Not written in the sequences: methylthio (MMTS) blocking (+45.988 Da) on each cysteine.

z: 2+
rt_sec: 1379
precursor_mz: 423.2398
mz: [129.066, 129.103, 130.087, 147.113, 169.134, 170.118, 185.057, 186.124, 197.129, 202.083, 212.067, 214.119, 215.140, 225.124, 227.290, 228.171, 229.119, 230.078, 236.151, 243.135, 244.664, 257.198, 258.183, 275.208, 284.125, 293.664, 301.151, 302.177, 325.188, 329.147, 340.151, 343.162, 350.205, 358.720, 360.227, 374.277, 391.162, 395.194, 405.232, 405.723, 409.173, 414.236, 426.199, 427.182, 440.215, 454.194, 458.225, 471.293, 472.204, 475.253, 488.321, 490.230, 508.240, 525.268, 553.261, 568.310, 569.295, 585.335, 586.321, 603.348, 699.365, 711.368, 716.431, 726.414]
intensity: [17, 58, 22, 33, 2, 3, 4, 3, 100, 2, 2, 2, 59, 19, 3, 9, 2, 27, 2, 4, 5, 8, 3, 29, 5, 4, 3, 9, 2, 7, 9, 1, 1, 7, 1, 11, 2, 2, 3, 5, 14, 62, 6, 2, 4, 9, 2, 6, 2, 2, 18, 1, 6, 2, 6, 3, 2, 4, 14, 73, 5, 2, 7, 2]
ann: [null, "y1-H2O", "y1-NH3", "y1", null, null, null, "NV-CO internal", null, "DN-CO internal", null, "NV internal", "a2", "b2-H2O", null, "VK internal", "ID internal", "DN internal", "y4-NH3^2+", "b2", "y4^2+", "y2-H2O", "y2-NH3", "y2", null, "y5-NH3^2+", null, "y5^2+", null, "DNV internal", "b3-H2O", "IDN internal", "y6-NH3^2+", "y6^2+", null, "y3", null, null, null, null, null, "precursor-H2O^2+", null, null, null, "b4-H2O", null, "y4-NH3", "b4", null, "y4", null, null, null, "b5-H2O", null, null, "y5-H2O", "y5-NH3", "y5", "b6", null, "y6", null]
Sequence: EIDNVKK
Assignment confidence: 99%
Modifications: none | Molecular formula: C36H64N10O13 | Neutral mass: 844.465 Da | Termini: one end was not made by the enzyme

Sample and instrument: Sample origin: Arabidopsis thaliana. The study tests whether the nine ATG8 isoforms of Arabidopsis thaliana have specialised functions, using a nonuple atg8 mutant complemented with single isoforms. Proximity labelling proteomics (TurboID fused to ATG8A or ATG8H, with TurboID alone as control) in seedlings under nitrogen starvation or control medium identifies isoform-specific interactors. Conditions of this sample: strain: Col-0; material: seedlings, 7-day-old; extract: streptavidin pull-down of biotinylated proteins, on-bead trypsin digest. The protease used was trypsin. Recorded with HCD fragmentation (instrument: Orbitrap Exploris 480).